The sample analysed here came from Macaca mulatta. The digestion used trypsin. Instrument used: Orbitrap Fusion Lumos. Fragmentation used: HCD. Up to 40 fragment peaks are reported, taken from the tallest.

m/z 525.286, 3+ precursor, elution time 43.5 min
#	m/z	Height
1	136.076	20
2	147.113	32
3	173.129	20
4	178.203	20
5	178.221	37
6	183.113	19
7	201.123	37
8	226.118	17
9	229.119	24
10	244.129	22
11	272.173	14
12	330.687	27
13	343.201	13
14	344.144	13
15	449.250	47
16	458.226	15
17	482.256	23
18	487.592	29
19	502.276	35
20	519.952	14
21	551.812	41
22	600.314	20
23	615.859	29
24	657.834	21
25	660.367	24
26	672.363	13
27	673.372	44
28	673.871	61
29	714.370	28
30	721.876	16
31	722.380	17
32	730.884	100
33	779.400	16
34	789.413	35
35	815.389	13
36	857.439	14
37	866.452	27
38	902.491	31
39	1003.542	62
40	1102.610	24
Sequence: LDDKVTLEERLDK
Match probability: 0.99
Also possible: none close
Molecular formula: C67H116N18O25; Theoretical neutral mass: 1572.8359 Da; Residues the ladder does not order: E9-R10, L11-D12
Ion assignments: 147.113 = y1 | 660.367 = y5 | 330.687 = y5++ | 789.413 = y6 | 902.491 = y7 | 1003.542 = y8 | 502.276 = y8++ | 1102.610 = y9 | 551.812 = y9++ | 615.859 = y10++ | 673.372 = y11++ | 449.250 = y11+++ | 730.884 = y12++ | 487.592 = y12+++ | 229.119 = b2 | 344.144 = b3 | 672.363 = b6 | 600.314 = b10++ | 714.370 = b12++ | 244.129 = y2-H2O | 721.876 = y12-H2O++ | 722.380 = y12-NH3++ | 201.123 = a2 | 458.226 = internal-DDKV | 673.871 = y11++ isotope